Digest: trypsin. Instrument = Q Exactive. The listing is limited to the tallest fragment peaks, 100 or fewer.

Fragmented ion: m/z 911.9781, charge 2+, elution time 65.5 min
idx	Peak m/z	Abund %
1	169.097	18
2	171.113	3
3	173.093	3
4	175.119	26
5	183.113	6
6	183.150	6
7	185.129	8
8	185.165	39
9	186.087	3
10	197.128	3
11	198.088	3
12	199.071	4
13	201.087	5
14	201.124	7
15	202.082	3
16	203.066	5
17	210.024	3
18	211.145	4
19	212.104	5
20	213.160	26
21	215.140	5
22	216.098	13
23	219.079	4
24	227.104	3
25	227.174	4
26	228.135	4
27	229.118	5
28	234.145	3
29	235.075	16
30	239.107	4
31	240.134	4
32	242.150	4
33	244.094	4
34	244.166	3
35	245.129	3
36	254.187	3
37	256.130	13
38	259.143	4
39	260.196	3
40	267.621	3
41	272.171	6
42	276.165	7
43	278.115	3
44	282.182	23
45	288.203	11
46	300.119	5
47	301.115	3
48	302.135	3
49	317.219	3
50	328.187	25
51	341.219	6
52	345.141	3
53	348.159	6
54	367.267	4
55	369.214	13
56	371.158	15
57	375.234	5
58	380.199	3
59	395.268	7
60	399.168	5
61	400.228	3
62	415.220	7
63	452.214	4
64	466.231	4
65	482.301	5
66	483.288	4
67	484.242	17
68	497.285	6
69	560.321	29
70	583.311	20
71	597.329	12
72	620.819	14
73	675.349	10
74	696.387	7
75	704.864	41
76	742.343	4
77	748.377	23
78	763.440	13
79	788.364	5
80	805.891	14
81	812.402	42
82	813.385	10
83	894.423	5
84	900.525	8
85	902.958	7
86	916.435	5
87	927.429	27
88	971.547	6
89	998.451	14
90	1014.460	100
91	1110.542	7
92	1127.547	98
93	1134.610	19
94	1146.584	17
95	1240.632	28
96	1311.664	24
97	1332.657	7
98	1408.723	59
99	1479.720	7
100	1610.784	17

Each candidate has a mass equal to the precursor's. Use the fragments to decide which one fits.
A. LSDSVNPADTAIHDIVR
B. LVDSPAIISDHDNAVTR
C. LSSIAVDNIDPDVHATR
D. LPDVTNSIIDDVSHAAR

B
Matching the b and y ions to the spectrum gives 2 for A, 22 for B, 3 for C and 2 for D.

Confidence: very high
Annotated peaks:
| m/z | ion |
|---|---|
| 175.119 | y1 |
| 276.165 | y2 |
| 375.234 | y3 |
| 560.321 | y5 |
| 675.349 | y6 |
| 812.402 | y7 |
| 927.429 | y8 |
| 1014.460 | y9 |
| 1127.547 | y10 |
| 1240.632 | y11 |
| 620.819 | y11 2+ |
| 1311.664 | y12 |
| 1408.723 | y13 |
| 704.864 | y13 2+ |
| 748.377 | y14 2+ |
| 1610.784 | y15 |
| 805.891 | y15 2+ |
| 213.160 | b2 |
| 328.187 | b3 |
| 415.220 | b4 |
| 583.311 | b6 |
| 696.387 | b7 |
| 259.143 | y2-NH3 |
| 185.165 | a2 |
| 902.958 | precursor-H2O 2+ |
| 169.097 | int. PA |
| 171.113 | int. AV |
| 183.113 | int. IS-H2O |
| 185.129 | int. AI |
| 186.087 | int. NA |
| 201.124 | int. IS |
| 203.066 | int. DS |
| 227.174 | int. II |
| 256.130 | int. SPA |
| 282.182 | int. PAI |
| 300.119 | int. DSP |
| 301.115 | int. DNA |
| 302.135 | int. VDS |
| 369.214 | int. SPAI |
| 371.158 | int. DSPA |
| 395.268 | int. PAII |
| 482.301 | int. PAIIS |
| 597.329 | int. PAIISD |